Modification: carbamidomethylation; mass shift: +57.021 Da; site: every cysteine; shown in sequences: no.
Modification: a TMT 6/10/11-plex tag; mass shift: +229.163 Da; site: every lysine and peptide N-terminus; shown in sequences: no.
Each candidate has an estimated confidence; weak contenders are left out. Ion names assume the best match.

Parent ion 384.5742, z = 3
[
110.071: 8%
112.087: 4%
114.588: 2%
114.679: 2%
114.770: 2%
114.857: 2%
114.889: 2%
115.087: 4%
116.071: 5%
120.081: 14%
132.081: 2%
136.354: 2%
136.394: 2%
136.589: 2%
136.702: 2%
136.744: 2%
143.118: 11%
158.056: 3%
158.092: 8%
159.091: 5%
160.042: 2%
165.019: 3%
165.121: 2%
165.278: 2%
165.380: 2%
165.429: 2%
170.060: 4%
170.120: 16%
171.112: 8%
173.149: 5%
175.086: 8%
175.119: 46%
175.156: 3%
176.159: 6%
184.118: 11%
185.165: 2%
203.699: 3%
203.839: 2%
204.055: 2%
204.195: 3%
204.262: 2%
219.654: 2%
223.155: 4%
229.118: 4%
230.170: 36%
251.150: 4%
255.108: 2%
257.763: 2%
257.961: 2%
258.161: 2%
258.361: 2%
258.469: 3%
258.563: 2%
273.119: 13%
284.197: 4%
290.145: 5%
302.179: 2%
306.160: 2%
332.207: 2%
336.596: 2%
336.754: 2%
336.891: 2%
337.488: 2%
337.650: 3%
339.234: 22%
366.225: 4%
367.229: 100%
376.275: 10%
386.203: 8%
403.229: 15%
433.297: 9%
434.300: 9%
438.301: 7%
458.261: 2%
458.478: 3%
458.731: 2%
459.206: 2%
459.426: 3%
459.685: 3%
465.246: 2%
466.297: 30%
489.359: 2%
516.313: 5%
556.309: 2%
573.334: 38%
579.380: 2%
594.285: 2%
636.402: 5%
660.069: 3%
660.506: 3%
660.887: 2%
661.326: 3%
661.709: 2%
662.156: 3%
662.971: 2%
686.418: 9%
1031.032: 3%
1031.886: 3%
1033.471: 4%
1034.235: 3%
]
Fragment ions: 367.229: b1 | 175.119: y1 | 573.334: y5 | 230.170: whole tag | 466.297: b2 | 339.234: a1 | 403.229: y3 | 273.119: y2-NH3 | 184.118: b1^2+ | 143.118: int LG-CO | 686.418: y6 | 110.071: imm(H) | 158.092: y1-NH3 | 171.112: int LG | 386.203: y3-NH3 | 438.301: a2 | 290.145: y2 | 636.402: b4 | 516.313: y4 | 229.118: int LD | 284.197: int LGI | 112.087: imm(R-NH3) | 579.380: b3 | 556.309: y5-NH3
Best match: HVLGILDR - 99%
Modified residues: only the fixed ones | Molecular formula: C49[13C]4H91N14[15N]O13 | Monoisotopic mass: 1150.7025 Da | Error: -1.5 ppm | Explained intensity: 62% | Cleavages seen: 7 of 7 | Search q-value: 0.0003 | From protein: A-kinase anchor protein 9 (Akap9, Q70FJ1) | Residues: 1713-1720 | Species: Mus musculus | Measured neutral mass: 1150.701 Da | Order not shown by the fragments: none

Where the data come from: The biological material was derived from Mus musculus. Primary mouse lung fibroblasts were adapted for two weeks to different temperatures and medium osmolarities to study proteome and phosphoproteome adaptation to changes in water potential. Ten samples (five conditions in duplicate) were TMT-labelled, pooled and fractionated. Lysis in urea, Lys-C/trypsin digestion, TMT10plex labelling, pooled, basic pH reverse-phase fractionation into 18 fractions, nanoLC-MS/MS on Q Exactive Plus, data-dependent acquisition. Recorded for this sample: material: primary lung fibroblasts; tmt channels: control, hypoosmotic, hyperosmotic, low temperature, high temperature (duplicates) mixed in one run. The protein sample was treated with trypsin for digestion. The technique used to fragment the peptides was HCD.